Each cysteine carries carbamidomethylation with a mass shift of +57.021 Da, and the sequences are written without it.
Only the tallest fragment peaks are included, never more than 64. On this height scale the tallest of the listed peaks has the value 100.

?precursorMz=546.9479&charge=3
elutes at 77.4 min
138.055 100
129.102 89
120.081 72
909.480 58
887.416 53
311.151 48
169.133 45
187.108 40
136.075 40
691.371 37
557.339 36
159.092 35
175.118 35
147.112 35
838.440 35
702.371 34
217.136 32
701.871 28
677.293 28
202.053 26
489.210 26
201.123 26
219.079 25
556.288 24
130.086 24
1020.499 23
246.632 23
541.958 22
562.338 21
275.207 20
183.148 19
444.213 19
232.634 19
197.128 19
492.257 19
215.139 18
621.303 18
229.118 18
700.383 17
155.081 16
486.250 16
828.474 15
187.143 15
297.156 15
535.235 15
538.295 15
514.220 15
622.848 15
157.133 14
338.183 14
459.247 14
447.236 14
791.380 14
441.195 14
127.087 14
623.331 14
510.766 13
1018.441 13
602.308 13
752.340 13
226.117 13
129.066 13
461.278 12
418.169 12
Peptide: AM(ox)QAALQAFETWKK
Match probability: 99%
Mods: oxidation on M2; Molecular formula: C74H115N19O21S; Explained intensity: 39%; Backbone bonds with an ion: 11 of 13; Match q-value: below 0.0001; From protein: 1-pyrroline-5-carboxylate dehydrogenase (rocA, A0ABM5LUC8); Neutral mass: 1637.822 Da
Fragment annotation:
mz,ion
129.102,y1-H2O
120.081,immonium F
909.480,y7
691.371,y5
159.092,immonium W
147.112,y1
838.440,y6
702.371,y12-NH3++
701.871,y12-H2O++
489.210,b5
219.079,b2
130.086,y1-NH3
1020.499,y8-NH3
562.338,y4
275.207,y2
155.081,b2-CH4SO
538.295,b6-CH4SO
510.766,y8-NH3++
602.308,b6
461.278,y3
418.169,b4

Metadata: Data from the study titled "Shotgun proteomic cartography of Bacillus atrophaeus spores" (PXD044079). The biological material was derived from Bacillus atrophaeus ATCC 9372. Experimental condition: strain: ATCC 9372; material: spores; extract: SDS-PAGE single band, trypsin digest. Protease: trypsin. Acquisition instrument: Q Exactive HF.